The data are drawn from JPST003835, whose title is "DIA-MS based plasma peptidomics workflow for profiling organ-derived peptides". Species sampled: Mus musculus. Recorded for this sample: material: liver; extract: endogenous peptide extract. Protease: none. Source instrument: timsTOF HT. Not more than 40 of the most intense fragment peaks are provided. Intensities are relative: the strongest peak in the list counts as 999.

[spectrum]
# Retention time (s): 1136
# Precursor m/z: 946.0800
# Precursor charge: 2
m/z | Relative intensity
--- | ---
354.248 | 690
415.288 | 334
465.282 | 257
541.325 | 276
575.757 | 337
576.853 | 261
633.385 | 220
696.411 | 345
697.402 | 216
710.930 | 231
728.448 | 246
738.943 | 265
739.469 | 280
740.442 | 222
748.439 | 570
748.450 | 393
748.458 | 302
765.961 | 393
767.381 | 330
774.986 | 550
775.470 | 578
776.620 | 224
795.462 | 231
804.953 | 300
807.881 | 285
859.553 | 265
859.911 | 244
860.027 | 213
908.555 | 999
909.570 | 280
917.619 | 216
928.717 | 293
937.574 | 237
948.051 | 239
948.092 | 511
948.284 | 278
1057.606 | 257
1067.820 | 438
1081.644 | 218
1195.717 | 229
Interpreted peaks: 696.41 y8, 739.47 b15 2+, 774.99 b16 2+ +A, 908.56 b19 2+ +PAV, 738.94 y16-H2O 2+, 937.57 precursor-NH3 2+
Interpretation: AVLLPKKSSATVGPKAPAVG
How sure: 0.90
Backbone bonds with an ion: 4 of 19; Order taken from the database: A1-V12, G13-K15, P17-V19